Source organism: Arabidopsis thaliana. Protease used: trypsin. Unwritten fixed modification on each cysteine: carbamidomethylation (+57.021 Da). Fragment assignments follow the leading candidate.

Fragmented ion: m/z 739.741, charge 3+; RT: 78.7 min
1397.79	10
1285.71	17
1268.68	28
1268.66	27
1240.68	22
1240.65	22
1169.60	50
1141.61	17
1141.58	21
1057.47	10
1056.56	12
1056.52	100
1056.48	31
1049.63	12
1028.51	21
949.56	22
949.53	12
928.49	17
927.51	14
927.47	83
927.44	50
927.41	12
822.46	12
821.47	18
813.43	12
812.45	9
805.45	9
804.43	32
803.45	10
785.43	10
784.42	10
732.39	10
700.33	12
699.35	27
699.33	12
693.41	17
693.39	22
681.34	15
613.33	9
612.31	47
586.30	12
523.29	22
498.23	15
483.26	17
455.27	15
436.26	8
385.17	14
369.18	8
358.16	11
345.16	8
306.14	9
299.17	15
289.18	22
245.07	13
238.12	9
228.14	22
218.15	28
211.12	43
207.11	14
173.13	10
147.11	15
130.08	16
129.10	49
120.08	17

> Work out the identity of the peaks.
{"211.12": "b2-NH3+", "299.17": "QGI internal", "306.14": "SFA internal", "385.17": "PSAE internal", "436.26": "y4+", "455.27": "a5+", "483.26": "b5+", "523.29": "y5+", "612.31": "b6+", "681.34": "b7-H2O+", "693.39": "y7+", "699.33": "b7+", "803.45": "y15++", "804.43": "y8-NH3+", "927.44": "b9+", "949.56": "y9+", "1056.48": "b10+", "1141.58": "a11+", "1169.60": "b11+", "1240.65": "a12+", "1268.66": "b12+"}

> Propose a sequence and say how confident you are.
1. ARPSAESLDELVKQGISFAAK - 0.99

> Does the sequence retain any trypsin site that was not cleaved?
1 missed: after K13.

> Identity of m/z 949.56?
The peak at m/z 949.56 is the ion y9+, which here means the last 9 residues (KQGISFAAK), charge 1+.